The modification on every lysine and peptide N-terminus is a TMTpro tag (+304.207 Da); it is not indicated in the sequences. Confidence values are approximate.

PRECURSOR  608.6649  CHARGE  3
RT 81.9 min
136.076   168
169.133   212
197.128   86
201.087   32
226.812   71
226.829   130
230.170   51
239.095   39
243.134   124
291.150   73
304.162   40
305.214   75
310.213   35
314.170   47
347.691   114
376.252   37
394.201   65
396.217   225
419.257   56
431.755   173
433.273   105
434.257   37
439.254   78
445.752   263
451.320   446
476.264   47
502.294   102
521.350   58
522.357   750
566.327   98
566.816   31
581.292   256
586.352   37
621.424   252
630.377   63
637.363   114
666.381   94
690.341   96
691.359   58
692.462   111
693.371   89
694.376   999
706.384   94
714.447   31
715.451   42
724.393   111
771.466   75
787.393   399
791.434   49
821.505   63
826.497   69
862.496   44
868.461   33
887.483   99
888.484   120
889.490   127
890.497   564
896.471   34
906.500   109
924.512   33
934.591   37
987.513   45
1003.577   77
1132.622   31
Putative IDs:
1. NFASLSLPGLSEER (prob. 99%)
Matched intensity: 16%
Bonds covered: 9 of 13
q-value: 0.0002
Neutral mass: 1822.973 Da
Fragment matches:
- y2 +ER, 304.162
- y6, 690.341
- y7 +P, 787.393
- y7^2, 394.201
- y9 +SL, 987.513
- b1 +N, 419.257
- b2 +F, 566.327
- b3 +A, 637.363
- b4 +S, 724.393
- b6 +LS, 924.512
- b4-H2O, 706.384
- b6-H2O, 906.500
- tag ion, 305.214
Probable second peptide in the scan: EM(+15.99)LPVLEAVAK (3+), giving y1 451.320, y2 522.357, b2 581.292, y3 621.424, y4 692.462, b3 694.376, b4 791.434, y5 821.505, b5 890.497, y6 934.591, b6 1003.577, b7 1132.622

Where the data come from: The protein sample was treated with trypsin for digestion. The peptides were measured on Orbitrap Fusion Lumos.